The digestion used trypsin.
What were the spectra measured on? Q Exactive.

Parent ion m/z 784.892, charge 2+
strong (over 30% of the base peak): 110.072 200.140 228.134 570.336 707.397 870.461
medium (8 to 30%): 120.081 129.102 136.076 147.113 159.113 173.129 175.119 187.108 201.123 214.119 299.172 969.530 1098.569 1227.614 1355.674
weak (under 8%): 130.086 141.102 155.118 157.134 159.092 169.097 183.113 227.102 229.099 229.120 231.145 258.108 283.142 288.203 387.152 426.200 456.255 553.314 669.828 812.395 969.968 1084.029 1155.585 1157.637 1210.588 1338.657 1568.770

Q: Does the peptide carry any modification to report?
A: No, nothing to report.

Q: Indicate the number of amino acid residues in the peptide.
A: Its length is 14 residues.

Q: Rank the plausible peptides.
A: GGVQEEVYHPNALR
Chance of being right: 0.99

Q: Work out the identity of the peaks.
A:
  175.119 y1
  288.203 y2
  570.336 y5
  707.397 y6
  870.461 y7
  969.530 y8
  1098.569 y9
  1227.614 y10
  1355.674 y11
  214.119 b3
  456.255 y4-NH3
  553.314 y5-NH3
  1210.588 y10-NH3
  1338.657 y11-NH3
  669.828 y11-NH3++
  200.140 internal-VQ-CO
  201.123 internal-EV-CO
  228.134 internal-VQ
  229.120 internal-EV
  258.108 internal-QE
  283.142 internal-PNA
  299.172 internal-NAL
  387.152 internal-QEE
  110.072 imm(H)
  136.076 imm(Y)

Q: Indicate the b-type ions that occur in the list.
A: b3.

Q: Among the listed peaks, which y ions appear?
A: y1, y2, y5, y6, y7, y8, y9, y10 and y11.

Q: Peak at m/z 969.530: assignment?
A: mz=969.530; ion=y8; description=the last 8 residues (VYHPNALR), charge 1+